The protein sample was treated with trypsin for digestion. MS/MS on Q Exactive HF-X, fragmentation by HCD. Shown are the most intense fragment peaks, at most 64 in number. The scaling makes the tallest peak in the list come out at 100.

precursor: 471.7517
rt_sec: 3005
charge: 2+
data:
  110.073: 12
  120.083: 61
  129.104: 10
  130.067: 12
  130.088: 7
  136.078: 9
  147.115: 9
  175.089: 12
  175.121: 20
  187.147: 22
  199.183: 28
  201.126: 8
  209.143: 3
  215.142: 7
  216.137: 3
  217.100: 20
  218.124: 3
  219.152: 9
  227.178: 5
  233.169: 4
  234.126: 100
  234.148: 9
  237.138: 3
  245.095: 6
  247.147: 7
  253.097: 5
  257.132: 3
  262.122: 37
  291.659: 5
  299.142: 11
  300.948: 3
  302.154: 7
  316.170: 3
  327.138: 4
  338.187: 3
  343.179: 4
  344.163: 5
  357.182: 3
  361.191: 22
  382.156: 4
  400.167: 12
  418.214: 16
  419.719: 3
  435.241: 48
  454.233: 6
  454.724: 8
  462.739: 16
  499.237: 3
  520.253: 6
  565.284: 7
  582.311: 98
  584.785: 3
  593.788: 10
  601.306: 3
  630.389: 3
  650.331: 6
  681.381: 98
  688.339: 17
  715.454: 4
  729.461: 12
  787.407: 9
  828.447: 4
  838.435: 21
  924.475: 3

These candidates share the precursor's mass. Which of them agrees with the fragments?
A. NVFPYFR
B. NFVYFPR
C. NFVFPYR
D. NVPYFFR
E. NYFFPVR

C, i.e. NFVFPYR.

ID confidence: 99%
Annotation:
120.083: immonium F
136.078: immonium Y
175.121: y1+
219.152: FV-CO internal
234.126: a2+
245.095: b2-NH3+
247.147: FV internal
262.122: b2+
291.659: y4++
338.187: y2+
343.179: b3-H2O+
344.163: b3-NH3+
361.191: b3+
418.214: y3-NH3+
435.241: y3+
565.284: y4-NH3+
582.311: y4+
681.381: y5+
828.447: y6+